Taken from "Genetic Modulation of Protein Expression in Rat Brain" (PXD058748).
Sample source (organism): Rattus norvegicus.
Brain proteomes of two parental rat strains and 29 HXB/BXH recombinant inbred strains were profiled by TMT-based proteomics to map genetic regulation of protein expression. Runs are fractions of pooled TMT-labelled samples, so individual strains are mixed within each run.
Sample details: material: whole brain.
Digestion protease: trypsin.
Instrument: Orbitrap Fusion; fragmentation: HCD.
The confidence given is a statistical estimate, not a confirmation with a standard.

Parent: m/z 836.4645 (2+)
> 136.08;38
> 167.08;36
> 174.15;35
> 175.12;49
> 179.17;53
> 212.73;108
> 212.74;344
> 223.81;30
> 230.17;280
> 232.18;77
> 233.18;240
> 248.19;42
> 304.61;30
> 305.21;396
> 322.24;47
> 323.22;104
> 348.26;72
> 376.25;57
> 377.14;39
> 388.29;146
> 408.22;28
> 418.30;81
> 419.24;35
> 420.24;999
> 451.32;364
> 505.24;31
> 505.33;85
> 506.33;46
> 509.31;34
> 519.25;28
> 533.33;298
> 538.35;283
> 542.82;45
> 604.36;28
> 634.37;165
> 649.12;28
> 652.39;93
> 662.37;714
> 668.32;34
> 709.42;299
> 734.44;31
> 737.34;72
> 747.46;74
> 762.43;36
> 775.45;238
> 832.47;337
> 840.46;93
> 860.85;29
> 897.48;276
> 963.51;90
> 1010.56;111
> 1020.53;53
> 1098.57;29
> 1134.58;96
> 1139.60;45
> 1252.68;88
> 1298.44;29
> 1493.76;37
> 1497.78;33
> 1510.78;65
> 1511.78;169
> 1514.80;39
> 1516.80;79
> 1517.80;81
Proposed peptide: (tmtpro)-DLELGMGNSK(tmtpro) (0.99)
Elemental formula: C59[13C]14H124N14[15N]4O23S
Error: -0.8 ppm
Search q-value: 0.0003
Protein match: Short transient receptor potential channel 3 (Trpc3, Q9JMI9)
Taxon: Rattus norvegicus
Observed mass: 1670.914 Da
Order taken from the database: none
Fragment assignments: 451.32 -> y1, 538.35 -> y2, 652.39 -> y3, 709.42 -> y4, 840.46 -> y5, 897.48 -> y6, 1010.56 -> y7, 1139.60 -> y8, 1252.68 -> y9, 420.24 -> b1, 533.33 -> b2, 662.37 -> b3, 775.45 -> b4, 832.47 -> b5, 963.51 -> b6, 1020.53 -> b7, 1134.58 -> b8, 505.33 -> a2, 634.37 -> a3, 747.46 -> a4, 305.21 -> cleaved tag